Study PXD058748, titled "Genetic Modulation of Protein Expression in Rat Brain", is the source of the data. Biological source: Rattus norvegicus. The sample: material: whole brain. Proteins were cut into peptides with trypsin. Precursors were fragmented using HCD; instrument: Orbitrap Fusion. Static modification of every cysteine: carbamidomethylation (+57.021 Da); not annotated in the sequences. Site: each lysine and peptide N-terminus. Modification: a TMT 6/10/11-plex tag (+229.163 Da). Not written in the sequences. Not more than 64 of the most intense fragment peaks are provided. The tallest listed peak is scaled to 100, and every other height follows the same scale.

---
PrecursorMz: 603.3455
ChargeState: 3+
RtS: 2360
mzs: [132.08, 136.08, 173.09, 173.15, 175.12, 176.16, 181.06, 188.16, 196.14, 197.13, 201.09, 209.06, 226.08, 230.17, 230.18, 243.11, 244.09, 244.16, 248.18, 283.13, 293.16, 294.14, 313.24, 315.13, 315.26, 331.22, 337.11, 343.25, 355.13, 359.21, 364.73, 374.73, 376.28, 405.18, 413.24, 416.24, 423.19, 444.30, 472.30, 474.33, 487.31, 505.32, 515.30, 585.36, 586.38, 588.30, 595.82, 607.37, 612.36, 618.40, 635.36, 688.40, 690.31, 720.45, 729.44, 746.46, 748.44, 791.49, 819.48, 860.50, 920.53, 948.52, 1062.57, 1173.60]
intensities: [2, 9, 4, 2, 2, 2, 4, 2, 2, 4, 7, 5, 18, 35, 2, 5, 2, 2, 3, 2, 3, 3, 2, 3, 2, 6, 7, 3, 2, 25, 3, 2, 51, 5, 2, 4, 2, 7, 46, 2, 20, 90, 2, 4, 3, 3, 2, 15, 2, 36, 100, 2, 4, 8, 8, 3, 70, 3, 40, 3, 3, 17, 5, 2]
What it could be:
1. ELYLAENQIEK (0.99)
Mods: only the fixed ones | Monoisotopic mass: 1807.0133 Da | Cleavages seen: 10 of 10 | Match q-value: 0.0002
Assignments: imm. Y (136.08), int. AE-CO (173.09), int. AE (201.09), int. EN-H2O (226.08), tag ion (230.17), int. NQ (243.11), int. EN (244.09), y2-H2O^2+ (244.16), int. AEN (315.13), a1 (331.22), b1 (359.21), y4-H2O^2+ (364.73), y1 (376.28), a2 (444.30), b2 (472.30), y2-H2O (487.31), y2 (505.32), a3 (607.37), y3 (618.40), b3 (635.36), a4 (720.45), y4-NH3 (729.44), y4 (746.46), b4 (748.44), a5 (791.49), b5 (819.48), y5 (860.50), a6 (920.53), b6 (948.52), b7 (1062.57), b8-NH3 (1173.60)